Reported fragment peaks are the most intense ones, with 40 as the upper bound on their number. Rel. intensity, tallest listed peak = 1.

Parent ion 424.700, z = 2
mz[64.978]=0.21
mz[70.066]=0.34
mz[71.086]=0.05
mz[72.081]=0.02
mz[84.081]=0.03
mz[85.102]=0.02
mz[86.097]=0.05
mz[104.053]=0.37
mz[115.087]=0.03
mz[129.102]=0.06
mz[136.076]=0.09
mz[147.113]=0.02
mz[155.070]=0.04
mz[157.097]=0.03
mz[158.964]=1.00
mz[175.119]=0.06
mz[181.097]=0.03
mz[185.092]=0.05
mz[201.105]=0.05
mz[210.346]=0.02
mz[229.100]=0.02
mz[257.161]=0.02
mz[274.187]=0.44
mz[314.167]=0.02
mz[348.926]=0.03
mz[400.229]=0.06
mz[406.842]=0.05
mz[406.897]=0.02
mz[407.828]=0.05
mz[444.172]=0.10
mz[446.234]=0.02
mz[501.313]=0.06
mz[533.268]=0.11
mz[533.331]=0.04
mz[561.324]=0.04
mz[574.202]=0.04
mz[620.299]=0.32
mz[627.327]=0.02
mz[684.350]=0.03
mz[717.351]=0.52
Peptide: MPSSGDVR
Confidence: near certain, 99%
PTMs: none | Molecular formula: C33H57N11O13S | Calculated mass: 847.3858 Da | Bonds covered: 6 of 7 | Taxon: Nitrososphaera viennensis
Ions assigned:
175.12	y(1)
274.19	y(2)
446.23	y(4)
533.27	y(5)
620.30	y(6)
717.35	y(7)
229.10	b(2)
257.16	y(2)-NH3
201.11	a(2)
157.10	internal-PS-CO
185.09	internal-PS
444.17	internal-PSSGD
70.07	imm(P)
72.08	imm(V)
104.05	imm(M)

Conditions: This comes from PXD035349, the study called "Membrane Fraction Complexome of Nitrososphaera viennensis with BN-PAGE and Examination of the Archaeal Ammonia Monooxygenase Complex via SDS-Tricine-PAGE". Sampled organism(s): Nitrososphaera viennensis EN76. Sample conditions: strain: EN76; material: membrane fraction; medium: freshwater medium with ammonium chloride and pyruvate; setting: continuous bioreactor culture; extract: n-dodecyl-beta-D-maltoside solubilised membrane proteins, gel bands. Proteolytic enzyme: trypsin. Data acquired on Q Exactive HF. Fragment peaks have been charge-reduced to 1+ wherever their charge could be determined.